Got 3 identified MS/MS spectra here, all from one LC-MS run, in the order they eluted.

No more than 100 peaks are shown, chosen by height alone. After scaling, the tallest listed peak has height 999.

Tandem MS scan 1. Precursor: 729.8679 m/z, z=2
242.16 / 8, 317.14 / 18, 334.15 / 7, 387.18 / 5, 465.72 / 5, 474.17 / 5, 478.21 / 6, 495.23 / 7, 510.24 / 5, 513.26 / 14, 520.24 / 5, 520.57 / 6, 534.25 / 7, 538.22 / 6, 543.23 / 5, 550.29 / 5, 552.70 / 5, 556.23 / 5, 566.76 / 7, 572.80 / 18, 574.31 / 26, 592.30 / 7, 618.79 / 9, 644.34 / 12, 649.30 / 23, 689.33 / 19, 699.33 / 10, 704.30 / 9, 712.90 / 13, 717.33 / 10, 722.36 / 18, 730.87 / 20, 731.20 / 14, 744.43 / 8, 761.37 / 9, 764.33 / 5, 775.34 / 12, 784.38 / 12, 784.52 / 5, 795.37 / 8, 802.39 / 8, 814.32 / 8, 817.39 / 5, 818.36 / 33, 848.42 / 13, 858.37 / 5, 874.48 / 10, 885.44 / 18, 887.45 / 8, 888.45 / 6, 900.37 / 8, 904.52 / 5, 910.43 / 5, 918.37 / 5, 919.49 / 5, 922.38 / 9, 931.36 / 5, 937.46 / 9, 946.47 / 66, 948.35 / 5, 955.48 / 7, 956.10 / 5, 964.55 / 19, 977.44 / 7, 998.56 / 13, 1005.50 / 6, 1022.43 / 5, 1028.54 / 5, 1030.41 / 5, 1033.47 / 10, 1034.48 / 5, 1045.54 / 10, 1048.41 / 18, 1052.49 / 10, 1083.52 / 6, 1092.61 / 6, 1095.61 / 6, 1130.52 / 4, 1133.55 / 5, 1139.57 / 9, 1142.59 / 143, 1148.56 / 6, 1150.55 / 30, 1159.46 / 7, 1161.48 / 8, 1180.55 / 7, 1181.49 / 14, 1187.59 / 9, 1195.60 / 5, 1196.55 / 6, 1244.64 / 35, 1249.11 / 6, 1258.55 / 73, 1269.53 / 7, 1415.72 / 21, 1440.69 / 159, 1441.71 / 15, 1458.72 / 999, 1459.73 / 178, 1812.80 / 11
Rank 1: TNTPVKEDWNVR - fairly confident, 90%
PTMs: none
Precursor mass error: -3.5 ppm
Residues whose order the peaks leave open: T1-T3, W9-R12
Assigned peaks: 317.14 b3, 513.26 b5, 574.31 y4, 689.33 y5, 818.36 y6, 885.44 b8, 946.47 y7, 1045.54 y8, 1142.59 y9, 1458.72 precursor, 1459.73 precursor M+1

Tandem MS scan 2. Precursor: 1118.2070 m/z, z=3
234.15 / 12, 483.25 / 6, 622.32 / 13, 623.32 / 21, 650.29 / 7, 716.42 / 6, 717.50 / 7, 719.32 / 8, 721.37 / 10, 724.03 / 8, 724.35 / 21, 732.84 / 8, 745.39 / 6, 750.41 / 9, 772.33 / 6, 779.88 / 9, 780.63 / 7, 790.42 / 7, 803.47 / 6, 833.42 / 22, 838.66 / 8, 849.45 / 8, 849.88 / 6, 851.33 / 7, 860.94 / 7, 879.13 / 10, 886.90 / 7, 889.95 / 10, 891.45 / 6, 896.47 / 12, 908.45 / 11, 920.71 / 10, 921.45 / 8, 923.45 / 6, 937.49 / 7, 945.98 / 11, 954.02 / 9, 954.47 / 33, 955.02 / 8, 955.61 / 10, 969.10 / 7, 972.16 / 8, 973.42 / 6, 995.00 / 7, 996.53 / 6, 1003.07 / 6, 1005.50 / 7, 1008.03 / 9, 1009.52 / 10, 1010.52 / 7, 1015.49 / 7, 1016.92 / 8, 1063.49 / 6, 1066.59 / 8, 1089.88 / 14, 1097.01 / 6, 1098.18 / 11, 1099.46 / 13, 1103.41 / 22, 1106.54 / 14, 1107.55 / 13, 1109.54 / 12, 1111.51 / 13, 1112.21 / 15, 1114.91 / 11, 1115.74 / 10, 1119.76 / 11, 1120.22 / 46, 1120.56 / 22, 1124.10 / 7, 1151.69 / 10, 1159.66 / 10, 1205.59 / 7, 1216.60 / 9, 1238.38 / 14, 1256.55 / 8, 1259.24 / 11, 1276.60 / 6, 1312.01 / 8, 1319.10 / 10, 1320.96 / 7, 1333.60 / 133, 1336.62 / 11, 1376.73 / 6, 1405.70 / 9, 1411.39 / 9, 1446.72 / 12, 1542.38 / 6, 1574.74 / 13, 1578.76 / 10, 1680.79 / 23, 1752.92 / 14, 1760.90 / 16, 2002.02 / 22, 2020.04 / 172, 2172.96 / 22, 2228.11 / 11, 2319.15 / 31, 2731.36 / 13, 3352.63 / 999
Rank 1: VKEFLVSGSNVEAAM[Oxidation]SLQLPEADAEVTASESK - fairly confident, 90%
PTMs: oxidation on M15
Precursor mass error: -11.9 ppm
Residues whose order the peaks leave open: V1-V6, G8-V11, E12-M15, P20-D23, A24-E25, T27-E30, S31-K32
Assigned peaks: 234.15 y2, 716.42 b6, 721.37 y7, 803.47 b7, 833.42 b16²⁺, 889.95 b17²⁺, 921.45 y9, 1097.01 y21²⁺, 1112.21 precursor-H2O³⁺, 1216.60 b23²⁺, 1319.10 y26²⁺, 1333.60 y13, 1446.72 y14, 1574.74 y15, 1578.76 b15, 1760.90 b17-H2O, 2002.02 b19-H2O, 2020.04 b19, 2228.11 b21-H2O, 2731.36 b26, 3352.63 precursor

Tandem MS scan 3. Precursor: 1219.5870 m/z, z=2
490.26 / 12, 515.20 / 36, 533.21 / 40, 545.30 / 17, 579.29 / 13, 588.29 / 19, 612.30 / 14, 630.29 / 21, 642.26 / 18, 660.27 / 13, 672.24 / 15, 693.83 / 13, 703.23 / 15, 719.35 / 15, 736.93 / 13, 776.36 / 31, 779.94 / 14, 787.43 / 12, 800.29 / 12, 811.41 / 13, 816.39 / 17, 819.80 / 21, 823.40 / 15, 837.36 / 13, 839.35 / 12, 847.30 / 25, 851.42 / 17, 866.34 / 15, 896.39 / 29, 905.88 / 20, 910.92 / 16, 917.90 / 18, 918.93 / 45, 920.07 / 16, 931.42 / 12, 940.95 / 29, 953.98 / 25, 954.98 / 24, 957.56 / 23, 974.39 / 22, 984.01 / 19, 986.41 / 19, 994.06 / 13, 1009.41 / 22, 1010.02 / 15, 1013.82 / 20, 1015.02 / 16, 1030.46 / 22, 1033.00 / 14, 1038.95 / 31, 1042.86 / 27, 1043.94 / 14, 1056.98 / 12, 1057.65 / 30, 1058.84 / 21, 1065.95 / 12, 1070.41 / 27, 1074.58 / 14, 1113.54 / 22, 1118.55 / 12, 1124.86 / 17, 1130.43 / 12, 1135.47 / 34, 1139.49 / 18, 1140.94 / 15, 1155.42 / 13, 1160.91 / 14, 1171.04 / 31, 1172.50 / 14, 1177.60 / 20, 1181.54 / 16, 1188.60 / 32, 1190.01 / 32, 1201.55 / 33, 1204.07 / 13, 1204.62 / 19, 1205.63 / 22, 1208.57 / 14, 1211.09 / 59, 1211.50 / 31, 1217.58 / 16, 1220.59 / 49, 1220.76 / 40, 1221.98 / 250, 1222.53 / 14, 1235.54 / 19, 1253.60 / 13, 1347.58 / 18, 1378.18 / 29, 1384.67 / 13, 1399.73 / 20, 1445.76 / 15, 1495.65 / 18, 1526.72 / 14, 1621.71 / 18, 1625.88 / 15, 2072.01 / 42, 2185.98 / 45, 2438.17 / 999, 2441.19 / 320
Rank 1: NTSTEPAEYQLM[Oxidation]TGLQILQER - fairly confident, 90%
PTMs: oxidation on M12
Precursor mass error: -8.2 ppm
Residues whose order the peaks leave open: N1-E5, P6-Y9, Q10-L11, M12-I17, L18-R21
Assigned peaks: 515.20 b5-H2O, 533.21 b5, 545.30 y4, 1204.62 y10, 1205.63 y10 M+1, 1211.09 precursor-NH3²⁺, 1445.76 y12, 2438.17 precursor

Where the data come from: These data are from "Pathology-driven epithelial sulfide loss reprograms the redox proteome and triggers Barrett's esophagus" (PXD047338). Derived from Homo sapiens. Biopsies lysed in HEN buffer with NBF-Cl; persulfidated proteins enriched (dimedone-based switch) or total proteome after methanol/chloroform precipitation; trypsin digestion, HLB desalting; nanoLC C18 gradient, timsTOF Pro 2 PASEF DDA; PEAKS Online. The sample: material: esophageal biopsy. The digest was prepared with trypsin. Acquired on timsTOF Pro 2.